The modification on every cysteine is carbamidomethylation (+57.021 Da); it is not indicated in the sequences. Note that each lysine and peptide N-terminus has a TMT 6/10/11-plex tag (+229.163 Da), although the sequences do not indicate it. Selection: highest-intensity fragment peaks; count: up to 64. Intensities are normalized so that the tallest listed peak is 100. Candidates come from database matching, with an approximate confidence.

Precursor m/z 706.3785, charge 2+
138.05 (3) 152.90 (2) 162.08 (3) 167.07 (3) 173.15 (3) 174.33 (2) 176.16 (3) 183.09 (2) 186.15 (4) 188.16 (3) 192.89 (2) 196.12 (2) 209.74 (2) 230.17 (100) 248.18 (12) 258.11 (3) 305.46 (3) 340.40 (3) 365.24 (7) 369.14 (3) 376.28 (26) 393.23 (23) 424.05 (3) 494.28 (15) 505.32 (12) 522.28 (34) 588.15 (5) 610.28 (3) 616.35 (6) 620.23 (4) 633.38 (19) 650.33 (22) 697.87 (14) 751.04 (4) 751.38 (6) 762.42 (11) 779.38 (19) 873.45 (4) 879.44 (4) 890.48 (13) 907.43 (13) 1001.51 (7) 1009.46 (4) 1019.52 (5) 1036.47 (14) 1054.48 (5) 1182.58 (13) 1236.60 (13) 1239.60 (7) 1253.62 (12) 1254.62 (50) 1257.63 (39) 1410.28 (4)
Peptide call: YEQEQEK
Estimated confidence: very strong, 99%
Other possibilities: -
Formula: C56[13C]8H100N12[15N]2O21 | Theoretical neutral mass: 1410.7397 Da | Share of listed intensity explained: 63% | Cleavages seen: 6 of 6 | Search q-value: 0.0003 | Protein match: Translation initiation factor IF-2, mitochondrial (MTIF2, P46199) | Taxon: Homo sapiens | Order taken from the database: none
Fragment annotation:
230.17	whole tag
258.11	EQ internal
365.24	a1
376.28	y1
393.23	b1
494.28	a2
505.32	y2
522.28	b2
616.35	y3-NH3
633.38	y3
650.33	b3
697.87	parent-NH3²⁺
751.38	a4
762.42	y4
779.38	b4
873.45	y5-NH3
879.44	a5
890.48	y5
907.43	b5
1001.51	y6-H2O
1019.52	y6
1036.47	b6

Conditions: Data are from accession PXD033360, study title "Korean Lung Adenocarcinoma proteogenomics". This sample is of Homo sapiens origin. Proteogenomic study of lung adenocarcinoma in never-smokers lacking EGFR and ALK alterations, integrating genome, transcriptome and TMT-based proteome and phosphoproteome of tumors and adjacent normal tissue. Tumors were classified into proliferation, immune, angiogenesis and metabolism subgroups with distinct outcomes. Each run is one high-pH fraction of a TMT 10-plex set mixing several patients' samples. The sample: material: lung tissue; clinical group: never-smoker lung adenocarcinoma without EGFR or ALK alteration; extract: tryptic peptides, high-pH reversed-phase fraction, global proteome; fraction: 14. Protease for the digest: trypsin. Instrument = Q Exactive; fragmentation = HCD.